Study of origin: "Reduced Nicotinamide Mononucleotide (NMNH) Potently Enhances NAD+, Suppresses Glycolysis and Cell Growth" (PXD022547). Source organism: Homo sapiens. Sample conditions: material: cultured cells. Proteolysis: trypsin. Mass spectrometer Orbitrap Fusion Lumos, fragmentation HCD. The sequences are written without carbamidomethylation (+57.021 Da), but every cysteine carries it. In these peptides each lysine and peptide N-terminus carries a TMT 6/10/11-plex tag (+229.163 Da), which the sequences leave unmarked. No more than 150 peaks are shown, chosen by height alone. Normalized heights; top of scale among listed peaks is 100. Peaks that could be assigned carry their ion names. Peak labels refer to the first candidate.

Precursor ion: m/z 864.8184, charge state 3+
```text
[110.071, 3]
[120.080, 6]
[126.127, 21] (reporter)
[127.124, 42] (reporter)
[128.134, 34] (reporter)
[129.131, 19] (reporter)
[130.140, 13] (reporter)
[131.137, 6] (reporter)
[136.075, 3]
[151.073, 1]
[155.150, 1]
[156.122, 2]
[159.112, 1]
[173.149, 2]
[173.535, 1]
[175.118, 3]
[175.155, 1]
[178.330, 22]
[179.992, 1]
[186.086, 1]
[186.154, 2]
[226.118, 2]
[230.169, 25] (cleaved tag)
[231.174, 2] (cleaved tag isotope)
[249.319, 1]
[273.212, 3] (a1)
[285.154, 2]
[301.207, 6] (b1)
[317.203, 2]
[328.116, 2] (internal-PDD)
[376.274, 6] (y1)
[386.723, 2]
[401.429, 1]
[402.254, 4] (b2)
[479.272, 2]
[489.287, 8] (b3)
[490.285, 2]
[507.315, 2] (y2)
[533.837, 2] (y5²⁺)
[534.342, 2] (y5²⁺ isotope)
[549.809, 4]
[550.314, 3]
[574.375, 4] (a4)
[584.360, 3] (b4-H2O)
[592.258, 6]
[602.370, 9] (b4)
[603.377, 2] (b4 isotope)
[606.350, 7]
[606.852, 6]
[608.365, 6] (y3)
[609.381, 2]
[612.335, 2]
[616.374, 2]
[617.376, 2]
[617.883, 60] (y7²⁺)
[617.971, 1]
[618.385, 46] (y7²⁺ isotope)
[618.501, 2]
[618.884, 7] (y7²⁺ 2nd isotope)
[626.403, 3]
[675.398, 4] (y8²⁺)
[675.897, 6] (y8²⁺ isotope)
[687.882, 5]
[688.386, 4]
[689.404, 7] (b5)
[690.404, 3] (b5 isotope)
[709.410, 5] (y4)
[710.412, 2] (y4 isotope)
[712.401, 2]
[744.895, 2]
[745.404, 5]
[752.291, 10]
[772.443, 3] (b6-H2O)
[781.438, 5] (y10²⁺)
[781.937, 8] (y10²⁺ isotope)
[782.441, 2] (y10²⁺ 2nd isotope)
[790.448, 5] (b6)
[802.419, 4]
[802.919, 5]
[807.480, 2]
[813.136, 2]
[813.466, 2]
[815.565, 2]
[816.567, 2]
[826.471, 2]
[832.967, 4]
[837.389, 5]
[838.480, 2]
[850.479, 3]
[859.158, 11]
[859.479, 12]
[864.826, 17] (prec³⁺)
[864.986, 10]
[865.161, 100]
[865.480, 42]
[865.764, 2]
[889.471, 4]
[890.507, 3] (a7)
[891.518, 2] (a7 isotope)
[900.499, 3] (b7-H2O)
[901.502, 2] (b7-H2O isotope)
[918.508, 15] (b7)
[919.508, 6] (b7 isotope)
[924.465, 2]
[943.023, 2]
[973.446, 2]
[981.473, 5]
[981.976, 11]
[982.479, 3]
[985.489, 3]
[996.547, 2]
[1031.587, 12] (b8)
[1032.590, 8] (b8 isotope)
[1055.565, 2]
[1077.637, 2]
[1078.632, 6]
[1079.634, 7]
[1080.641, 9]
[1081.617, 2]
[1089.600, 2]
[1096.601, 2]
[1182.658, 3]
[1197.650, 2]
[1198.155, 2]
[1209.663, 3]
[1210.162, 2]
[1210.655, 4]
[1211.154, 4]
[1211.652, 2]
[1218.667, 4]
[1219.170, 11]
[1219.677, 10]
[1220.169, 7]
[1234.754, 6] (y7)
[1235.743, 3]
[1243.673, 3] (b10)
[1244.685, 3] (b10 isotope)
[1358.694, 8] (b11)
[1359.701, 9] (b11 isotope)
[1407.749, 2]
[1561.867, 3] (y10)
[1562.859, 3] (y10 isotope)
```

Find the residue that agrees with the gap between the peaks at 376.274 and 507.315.
The interval measures 131.041 and matches methionine (M), residue mass 131.040.

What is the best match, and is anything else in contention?
ATSISTQLPDDPAKTTMK
P(correct): 0.99

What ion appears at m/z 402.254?
The peak at m/z 402.254 belongs to b2, i.e. the first 2 residues (AT), charge 1+.

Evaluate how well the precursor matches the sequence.
Calculation gives m/z 864.8222, hence an error of -4.4 ppm.